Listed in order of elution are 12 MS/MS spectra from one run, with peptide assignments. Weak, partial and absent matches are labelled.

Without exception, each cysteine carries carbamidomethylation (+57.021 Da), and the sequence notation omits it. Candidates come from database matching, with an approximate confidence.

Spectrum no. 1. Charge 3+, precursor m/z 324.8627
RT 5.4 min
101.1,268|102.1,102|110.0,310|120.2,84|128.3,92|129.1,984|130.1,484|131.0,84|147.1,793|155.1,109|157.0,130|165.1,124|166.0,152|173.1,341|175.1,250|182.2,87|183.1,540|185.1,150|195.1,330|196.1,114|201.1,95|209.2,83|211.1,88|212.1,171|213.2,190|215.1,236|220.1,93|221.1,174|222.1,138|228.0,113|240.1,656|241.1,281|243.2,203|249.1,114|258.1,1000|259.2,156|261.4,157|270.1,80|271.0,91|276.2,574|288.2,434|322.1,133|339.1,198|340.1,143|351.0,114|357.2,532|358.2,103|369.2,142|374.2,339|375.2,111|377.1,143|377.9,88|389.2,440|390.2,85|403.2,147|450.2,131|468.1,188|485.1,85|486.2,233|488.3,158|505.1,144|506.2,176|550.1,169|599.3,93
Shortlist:
- KEVQVIEK 0.99
Peak annotations:
258.1  b2
129.1  y1-H2O
147.1  y1
276.2  y2
357.2  b3
389.2  y3
195.1  y3^2
101.1  a1
243.2  b4^2
488.3  y4
390.2  y3 13C

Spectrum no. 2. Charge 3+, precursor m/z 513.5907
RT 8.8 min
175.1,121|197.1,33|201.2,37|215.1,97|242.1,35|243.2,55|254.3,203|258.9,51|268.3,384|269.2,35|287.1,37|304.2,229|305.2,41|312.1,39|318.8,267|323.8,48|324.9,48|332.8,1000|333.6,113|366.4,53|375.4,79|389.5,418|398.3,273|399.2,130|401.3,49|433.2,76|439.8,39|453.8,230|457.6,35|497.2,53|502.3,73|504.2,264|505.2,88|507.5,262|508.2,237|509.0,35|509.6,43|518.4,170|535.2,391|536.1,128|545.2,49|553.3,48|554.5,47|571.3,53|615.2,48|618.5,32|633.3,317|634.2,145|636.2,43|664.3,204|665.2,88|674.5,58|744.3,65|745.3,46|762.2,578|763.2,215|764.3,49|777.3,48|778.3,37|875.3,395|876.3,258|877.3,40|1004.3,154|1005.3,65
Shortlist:
- RIQHELEEAEER 0.99
Peak annotations:
332.8  b5^2
762.2  y6
389.5  b6^2
875.3  y7
535.2  b4
268.3  b4^2
633.3  y5
398.3  b3
504.2  y4
507.5  precursor-H2O^3
876.3  y7 13C
453.8  b7^2
304.2  y2
763.2  y6 13C
664.3  b5
518.4  b8^2
1004.3  y8
634.2  y5 13C
536.1  b4 13C
175.1  y1
665.2  b5 13C
505.2  y4 13C
433.2  y3
1005.3  y8 13C
571.3  y9^2
777.3  b6
615.2  y5-H2O
287.1  y2-NH3
242.1  a2
618.5  b10^2

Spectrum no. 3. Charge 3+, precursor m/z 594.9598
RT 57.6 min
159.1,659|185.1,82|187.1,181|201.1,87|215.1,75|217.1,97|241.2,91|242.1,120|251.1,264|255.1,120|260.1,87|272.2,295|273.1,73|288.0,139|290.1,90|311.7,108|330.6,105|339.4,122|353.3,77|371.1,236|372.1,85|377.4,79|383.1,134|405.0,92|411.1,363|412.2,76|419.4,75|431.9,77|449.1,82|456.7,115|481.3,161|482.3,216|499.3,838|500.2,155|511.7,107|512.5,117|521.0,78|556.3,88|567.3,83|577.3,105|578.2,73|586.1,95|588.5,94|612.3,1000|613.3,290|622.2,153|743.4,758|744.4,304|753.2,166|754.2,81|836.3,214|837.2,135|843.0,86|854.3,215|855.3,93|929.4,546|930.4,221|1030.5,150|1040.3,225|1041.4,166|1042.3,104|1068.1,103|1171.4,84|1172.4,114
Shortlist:
- IHCPNMTWMIQVPR 0.99
Peak annotations:
612.3  y5
499.3  y4
743.4  y6
159.1  W immonium
929.4  y7
411.1  b3
744.4  y6 13C
272.2  y2
613.3  y5 13C
251.1  b2
371.1  y3
1040.3  b8
930.4  y7 13C
854.3  b7
836.3  b7-H2O
1041.4  b8 13C
753.2  b6
500.2  y4 13C
622.2  b5
1030.5  y8
837.2  b7-H2O 13C
383.1  a3
255.1  y2-NH3 or b4^2
311.7  b5^2
511.7  b8-H2O^2
577.3  b9-H2O^2
586.1  b9^2
855.3  b7 13C
372.1  y3 13C
1171.4  b9
754.2  b6 13C
377.4  b6^2
521.0  b8^2
353.3  y3-H2O
412.2  b3 13C

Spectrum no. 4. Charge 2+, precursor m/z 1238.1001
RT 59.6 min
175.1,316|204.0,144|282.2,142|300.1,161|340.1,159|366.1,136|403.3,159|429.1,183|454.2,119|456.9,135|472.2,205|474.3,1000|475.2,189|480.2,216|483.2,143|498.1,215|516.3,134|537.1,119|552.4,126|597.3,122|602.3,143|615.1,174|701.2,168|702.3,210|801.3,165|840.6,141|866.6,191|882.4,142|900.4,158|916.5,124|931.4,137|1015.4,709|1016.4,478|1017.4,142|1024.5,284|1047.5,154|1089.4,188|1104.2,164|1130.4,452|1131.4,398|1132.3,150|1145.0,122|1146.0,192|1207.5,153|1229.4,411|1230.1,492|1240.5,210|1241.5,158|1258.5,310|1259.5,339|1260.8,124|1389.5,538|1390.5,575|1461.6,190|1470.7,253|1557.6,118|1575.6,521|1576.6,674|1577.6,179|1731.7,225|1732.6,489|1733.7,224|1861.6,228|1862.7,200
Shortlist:
- VSLESVEGVWMKDGQEVQPSDR 0.99
Peak annotations:
474.3  y4
1015.4  y9
1390.5  y12 13C
1389.5  y12
1575.6  y13
1016.4  y9 13C
1130.4  y10
1229.4  precursor-H2O^2
1131.4  y10 13C
175.1  y1
1258.5  y11
1731.7  y15
498.1  b5-H2O
1240.5  y11-H2O
866.6  y15^2
475.2  y4 13C
429.1  b4
615.1  b6
701.2  y6
801.3  b8
300.1  b3
900.4  b9
602.3  y5
282.2  b3-H2O
882.4  b9-H2O
931.4  y16^2
516.3  b5
597.3  b6-H2O
1145.0  y20^2
1557.6  y13-H2O

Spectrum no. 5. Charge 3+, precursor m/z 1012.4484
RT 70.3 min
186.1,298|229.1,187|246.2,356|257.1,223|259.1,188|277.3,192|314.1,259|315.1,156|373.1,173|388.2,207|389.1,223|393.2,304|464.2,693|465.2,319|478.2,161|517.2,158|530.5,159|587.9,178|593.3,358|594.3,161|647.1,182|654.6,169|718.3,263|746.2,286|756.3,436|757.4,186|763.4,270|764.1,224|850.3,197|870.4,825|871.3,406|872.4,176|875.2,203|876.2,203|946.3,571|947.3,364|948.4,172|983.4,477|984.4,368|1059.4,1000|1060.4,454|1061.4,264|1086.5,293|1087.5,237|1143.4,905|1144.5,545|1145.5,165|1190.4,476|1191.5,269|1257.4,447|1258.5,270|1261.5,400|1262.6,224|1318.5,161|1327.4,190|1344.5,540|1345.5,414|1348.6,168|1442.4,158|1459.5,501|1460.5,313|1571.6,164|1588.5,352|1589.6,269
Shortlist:
- GAFLKRAAGGGDAGDDDDAGGCGDAGAGGAVNGR 0.60
- none of these 0.40
Peak annotations:
1344.5  b15
1459.5  b16
1345.5  b15 13C
1460.5  b16 13C
389.1  b4
587.9  b19^3
373.1  b7^2
517.2  b5

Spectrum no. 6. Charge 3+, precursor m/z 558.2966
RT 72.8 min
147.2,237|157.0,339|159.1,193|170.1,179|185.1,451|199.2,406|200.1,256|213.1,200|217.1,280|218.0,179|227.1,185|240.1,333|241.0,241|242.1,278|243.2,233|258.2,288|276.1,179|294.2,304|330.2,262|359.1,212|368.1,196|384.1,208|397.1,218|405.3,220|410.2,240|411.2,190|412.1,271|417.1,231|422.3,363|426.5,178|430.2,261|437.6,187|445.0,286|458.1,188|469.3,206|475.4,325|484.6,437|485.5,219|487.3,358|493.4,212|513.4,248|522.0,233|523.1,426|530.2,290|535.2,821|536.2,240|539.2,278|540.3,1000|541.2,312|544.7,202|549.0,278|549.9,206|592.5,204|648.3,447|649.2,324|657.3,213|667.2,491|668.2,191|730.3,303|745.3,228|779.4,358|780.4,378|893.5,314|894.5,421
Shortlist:
- SPPQEQINMLLQFK 0.99
Peak annotations:
535.2  y4
667.2  b6
185.1  b2
648.3  y5
894.5  b8
780.4  b7
422.3  y3
779.4  y6
157.0  a2
893.5  y7
294.2  y2
539.2  b5
513.4  b9^2
536.2  y4 13C
410.2  b4
147.2  y1
668.2  b6 13C

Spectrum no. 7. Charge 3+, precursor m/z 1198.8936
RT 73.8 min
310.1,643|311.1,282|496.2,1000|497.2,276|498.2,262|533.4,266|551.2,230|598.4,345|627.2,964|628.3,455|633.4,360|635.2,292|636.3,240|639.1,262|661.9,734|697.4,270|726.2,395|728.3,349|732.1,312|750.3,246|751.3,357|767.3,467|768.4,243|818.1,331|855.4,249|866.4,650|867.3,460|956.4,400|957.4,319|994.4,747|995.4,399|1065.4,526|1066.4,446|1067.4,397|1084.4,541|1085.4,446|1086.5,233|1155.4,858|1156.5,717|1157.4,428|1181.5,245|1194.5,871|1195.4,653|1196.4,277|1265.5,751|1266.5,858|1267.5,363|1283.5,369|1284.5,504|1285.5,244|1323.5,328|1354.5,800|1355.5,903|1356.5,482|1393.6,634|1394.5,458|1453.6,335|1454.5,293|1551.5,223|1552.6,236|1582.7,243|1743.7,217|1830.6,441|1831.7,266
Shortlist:
- DQVAHSEVQAEAGASATLSCEVAQAQTEVMWYK 0.99
Peak annotations:
496.2  y3
627.2  y4
1194.5  b11
1155.4  y9
1354.5  y11
1265.5  b12 or y23^2
994.4  b9
661.9  b13^2
1195.4  b11 13C
866.4  b8
310.1  y2
1393.6  b14
1084.4  y8
1065.4  b10
767.3  b7
867.3  b8 13C
1394.5  b14 13C
628.3  y4 13C
1066.4  b10 13C
1085.4  y8 13C
956.4  y7
995.4  b9 13C
726.2  y5
1283.5  y10
633.4  b12^2
1453.6  y12
1454.5  y12 13C
497.2  y3 13C
697.4  b14^2
533.4  b10^2
855.4  y6
750.3  b7-NH3
768.4  b7 13C
1582.7  y13
1552.6  b16 13C
551.2  b5
1551.5  b16

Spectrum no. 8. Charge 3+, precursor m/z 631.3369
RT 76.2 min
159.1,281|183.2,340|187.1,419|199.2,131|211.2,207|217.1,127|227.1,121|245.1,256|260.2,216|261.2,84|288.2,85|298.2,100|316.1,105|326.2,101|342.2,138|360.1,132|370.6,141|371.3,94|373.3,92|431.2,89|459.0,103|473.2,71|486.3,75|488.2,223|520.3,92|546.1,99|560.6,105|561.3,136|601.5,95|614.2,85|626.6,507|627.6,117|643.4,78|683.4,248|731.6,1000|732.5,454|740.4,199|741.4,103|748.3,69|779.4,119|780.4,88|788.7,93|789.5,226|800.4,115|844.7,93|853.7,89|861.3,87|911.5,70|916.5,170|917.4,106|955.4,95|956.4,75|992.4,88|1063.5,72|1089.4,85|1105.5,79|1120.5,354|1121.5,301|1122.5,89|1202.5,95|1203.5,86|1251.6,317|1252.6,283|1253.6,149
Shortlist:
- MVSLPPPQSDVTLPGPTR 0.90
Peak annotations:
731.6  y14^2
626.6  b12^2
187.1  y3^2
683.4  b13^2 or y13^2
955.4  y9
371.3  y7^2
373.3  y3
431.2  b4
956.4  y9 13C

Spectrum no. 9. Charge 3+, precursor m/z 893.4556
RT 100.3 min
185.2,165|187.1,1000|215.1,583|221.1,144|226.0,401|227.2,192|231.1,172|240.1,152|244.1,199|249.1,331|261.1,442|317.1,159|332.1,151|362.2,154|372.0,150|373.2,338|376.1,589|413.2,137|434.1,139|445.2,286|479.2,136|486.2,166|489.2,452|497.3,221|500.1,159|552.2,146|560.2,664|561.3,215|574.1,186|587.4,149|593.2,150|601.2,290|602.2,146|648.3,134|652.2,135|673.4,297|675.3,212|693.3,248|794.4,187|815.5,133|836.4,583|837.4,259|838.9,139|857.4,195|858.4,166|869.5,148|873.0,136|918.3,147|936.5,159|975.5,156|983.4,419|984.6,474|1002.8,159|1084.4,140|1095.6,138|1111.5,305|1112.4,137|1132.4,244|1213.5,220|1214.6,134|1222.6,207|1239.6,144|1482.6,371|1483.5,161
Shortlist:
- TIFTFTPQFIDQQQFYLALDNK 0.99
Peak annotations:
187.1  a2
560.2  y5
376.1  y3
836.4  y7
215.1  b2
984.6  y16^2
489.2  y4
261.1  y2
983.4  y8
1482.6  y12
1111.5  y9
673.4  y6
445.2  b4-H2O
837.4  y7 13C
693.3  b6-H2O
561.3  y5 13C
675.3  y11-H2O^2
1222.6  y10-NH3
244.1  y2-NH3
1483.5  y12 13C
975.5  y16-H2O^2
362.2  b3
918.3  b8-H2O
1239.6  y10
1095.6  b18^2
1112.4  y9 13C

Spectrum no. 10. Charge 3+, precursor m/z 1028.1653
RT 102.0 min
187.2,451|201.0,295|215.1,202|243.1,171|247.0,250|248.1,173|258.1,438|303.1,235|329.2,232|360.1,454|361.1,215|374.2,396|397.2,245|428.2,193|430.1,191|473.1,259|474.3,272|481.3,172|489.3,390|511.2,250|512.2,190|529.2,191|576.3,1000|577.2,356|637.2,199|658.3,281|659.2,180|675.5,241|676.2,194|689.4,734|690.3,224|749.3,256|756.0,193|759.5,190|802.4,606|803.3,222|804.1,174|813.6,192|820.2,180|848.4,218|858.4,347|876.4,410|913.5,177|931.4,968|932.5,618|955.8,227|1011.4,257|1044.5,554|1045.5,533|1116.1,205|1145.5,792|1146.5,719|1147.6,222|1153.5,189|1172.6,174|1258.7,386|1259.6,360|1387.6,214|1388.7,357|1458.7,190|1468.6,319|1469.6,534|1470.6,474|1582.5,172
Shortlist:
- VGEAATFTVDCSEAGEAELTIEILSDAGVK 0.99
Peak annotations:
576.3  y6
931.4  y9
1145.5  y11
689.4  y7
1146.5  y11 13C
932.5  y9 13C
802.4  y8
1044.5  y10
258.1  a3
876.4  b9
374.2  y4
489.3  y5
1258.7  y12
1259.6  y12 13C
577.2  y6 13C
858.4  y17^2
1468.6  b29^2
658.3  b7-H2O
511.2  b6-H2O
303.1  y3
329.2  a4
690.3  y7 13C
803.3  y8 13C
848.4  b17^2 or a9
1387.6  y13
428.2  b5
529.2  b6
1458.7  y14
1153.5  y22^2

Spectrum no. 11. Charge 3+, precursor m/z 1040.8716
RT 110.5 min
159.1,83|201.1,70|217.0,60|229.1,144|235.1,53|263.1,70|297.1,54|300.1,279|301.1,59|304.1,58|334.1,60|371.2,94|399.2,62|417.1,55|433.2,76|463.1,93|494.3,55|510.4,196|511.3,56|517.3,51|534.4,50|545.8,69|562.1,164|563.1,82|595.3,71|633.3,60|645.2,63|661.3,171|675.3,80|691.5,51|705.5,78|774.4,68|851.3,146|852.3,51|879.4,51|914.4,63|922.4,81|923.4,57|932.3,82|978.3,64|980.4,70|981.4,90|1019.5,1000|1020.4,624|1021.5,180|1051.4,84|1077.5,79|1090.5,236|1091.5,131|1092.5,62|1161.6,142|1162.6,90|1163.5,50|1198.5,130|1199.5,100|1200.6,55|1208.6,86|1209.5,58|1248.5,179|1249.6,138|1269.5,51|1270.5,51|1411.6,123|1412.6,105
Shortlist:
- VEAVYVLGTYLWTDVYSAAPAGAQTFSLK 0.99
Peak annotations:
1019.5  y10
1020.4  y10 13C
300.1  b3
1090.5  y11
510.4  y10^2
1248.5  y13
661.3  b6
562.1  b5
851.3  y8
229.1  b2
1161.6  y12
1249.6  y13 13C
1091.5  y11 13C
1411.6  y14
1412.6  y14 13C
371.2  a4
1162.6  y12 13C
1208.6  b11
1051.4  b19^2
159.1  W immonium
932.3  b9
563.1  b5 13C
922.4  y9
1077.5  b10-H2O
595.3  y5
980.4  b17^2
201.1  a2
545.8  y11^2
774.4  b7
914.4  b9-H2O
399.2  b4
633.3  a6
1209.5  b11 13C
923.4  y9 13C
494.3  y4
852.3  y8 13C

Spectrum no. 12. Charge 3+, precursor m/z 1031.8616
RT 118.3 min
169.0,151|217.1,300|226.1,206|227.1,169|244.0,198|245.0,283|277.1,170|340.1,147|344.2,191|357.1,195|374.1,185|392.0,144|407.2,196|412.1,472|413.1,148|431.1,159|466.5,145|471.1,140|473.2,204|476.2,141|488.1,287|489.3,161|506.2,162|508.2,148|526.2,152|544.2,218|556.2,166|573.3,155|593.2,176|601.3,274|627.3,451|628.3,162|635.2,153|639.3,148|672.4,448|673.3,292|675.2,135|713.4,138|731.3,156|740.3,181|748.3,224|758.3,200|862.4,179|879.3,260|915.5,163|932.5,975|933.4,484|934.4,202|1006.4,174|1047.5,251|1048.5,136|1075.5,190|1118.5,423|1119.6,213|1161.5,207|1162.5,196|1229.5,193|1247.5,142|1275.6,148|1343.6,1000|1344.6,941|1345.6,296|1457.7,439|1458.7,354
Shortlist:
- MLENIFMPVFEATINPQADPELSVFLK 0.99
Peak annotations:
1343.6  y12
932.5  y8
1344.6  y12 13C
933.4  y8 13C
672.4  y12^2
1457.7  y13
1118.5  y10
1458.7  y13 13C
217.1  a2
488.1  b4
245.0  b2
601.3  b5
879.3  b7
1047.5  y9
748.3  b6
1119.6  y10 13C
407.2  y3
1229.5  y11-NH3
1075.5  b9
374.1  b3
593.2  y5
915.5  y8-NH3 or b16-H2O^2
506.2  y4
731.3  b6-NH3
1247.5  y22^2
471.1  b4-NH3
1048.5  y9 13C

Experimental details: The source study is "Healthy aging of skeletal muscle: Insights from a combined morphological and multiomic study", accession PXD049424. The biological material was derived from Homo sapiens. Label-free proteomic profiling of healthy human skeletal muscle biopsies from two groups, to describe molecular differences in muscle under physiological conditions. The proteomes of the two groups were compared as part of a combined morphological, transcriptomic and proteomic study. Conditions of this sample: material: skeletal muscle biopsy; clinical group: healthy (no neuromuscular disorder); extract: whole tissue protein lysate, tryptic digest. Proteins were subjected to digestion with trypsin. Data were collected with HCD fragmentation on Orbitrap Fusion Lumos. MS2 resolution: low (0.5 m/z tolerance).